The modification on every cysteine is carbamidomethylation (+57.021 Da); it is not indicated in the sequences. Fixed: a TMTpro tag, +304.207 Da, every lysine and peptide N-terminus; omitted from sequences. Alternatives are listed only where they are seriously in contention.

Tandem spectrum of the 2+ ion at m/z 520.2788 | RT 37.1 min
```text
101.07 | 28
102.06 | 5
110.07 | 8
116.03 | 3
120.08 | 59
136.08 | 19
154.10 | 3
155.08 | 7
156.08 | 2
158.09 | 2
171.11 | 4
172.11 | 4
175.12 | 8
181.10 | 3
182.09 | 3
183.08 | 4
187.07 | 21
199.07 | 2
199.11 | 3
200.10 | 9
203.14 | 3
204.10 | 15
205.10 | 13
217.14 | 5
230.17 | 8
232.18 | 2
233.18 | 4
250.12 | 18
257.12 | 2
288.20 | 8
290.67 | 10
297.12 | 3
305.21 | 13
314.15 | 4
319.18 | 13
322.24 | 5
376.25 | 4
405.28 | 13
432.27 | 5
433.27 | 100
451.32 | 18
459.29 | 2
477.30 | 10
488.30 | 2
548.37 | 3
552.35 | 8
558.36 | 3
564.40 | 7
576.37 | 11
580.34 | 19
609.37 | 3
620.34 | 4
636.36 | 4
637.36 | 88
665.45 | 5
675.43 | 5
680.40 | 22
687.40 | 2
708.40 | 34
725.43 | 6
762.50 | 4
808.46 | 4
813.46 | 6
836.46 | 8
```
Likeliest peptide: QFGAQAN
Confidence: probable, 95%
Close rivals: -
Mods: only the fixed ones | Molecular formula: C39[13C]7H71N11[15N]2O14 | Error: +1.1 ppm | Matched intensity: 66% | Backbone bonds with an ion: 5 of 6 | Source protein: Alpha-actinin-1 (ACTN1, P12814) | Order taken from the database: A6-N7
Fragment ions:
  101.07 Q immonium
  116.03 y1-NH3
  120.08 F immonium
  172.11 internal AQ-CO
  187.07 y2-NH3
  200.10 internal AQ
  204.10 y2
  205.10 internal FG
  257.12 internal GAQ
  305.21 whole tag
  314.15 y3-H2O
  405.28 a1
  433.27 b1
  552.35 a2
  580.34 b2
  609.37 a3
  620.34 b3-NH3
  637.36 b3
  680.40 a4
  708.40 b4
  808.46 a5
  836.46 b5

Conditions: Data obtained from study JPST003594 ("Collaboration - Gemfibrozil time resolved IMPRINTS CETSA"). The material is from Homo sapiens. Sample details: strain: PC3; fraction: 7. Digestion protease: trypsin. Fragmentation was carried out by HCD, with Q Exactive as the instrument.